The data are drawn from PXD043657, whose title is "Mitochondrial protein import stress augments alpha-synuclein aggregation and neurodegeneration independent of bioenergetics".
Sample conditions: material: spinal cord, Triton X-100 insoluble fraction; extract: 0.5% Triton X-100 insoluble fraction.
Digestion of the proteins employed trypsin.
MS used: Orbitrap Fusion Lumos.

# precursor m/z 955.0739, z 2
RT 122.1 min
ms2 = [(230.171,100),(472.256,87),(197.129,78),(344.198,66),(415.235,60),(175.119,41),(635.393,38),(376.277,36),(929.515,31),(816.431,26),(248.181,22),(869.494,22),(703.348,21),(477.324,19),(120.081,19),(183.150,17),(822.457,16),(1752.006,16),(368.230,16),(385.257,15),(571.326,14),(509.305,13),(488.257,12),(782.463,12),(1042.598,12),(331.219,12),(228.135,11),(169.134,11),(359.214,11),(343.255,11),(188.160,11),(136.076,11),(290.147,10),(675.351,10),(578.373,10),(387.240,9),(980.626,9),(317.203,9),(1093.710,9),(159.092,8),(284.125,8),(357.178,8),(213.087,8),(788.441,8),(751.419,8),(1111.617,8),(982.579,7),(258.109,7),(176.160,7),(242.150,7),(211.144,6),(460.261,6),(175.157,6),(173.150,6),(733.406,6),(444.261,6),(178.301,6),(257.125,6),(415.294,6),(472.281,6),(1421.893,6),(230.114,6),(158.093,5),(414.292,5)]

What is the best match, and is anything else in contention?
[+229.1629]-EENTIILQQLLPLR (confident)

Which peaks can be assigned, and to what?
| m/z | ion |
|---|---|
| 230.171 | whole tag |
| 175.119 | y1 |
| 929.515 | b6 |
| 816.431 | b5 |
| 703.348 | b4 |
| 368.230 | y3-NH3 |
| 385.257 | y3 |
| 488.257 | b2 |
| 1042.598 | b7 |
| 331.219 | a1 |
| 359.214 | b1 |
| 675.351 | a4 |
| 980.626 | y8 |
| 1093.710 | y9 |
| 788.441 | a5 |
| 460.261 | a2 |
| 1421.893 | y12 |
| 158.093 | y1-NH3 |

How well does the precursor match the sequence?
The m/z calculates to 955.0696, so the error is +4.5 ppm.

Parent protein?
Neurolysin, mitochondrial (Nln, Q91YP2), residues 274 to 287.

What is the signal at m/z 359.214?
The ion observed at m/z 359.214 is b1. It represents the first residue (E), charge 1+.

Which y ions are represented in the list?
y1, y3, y8, y9 and y12.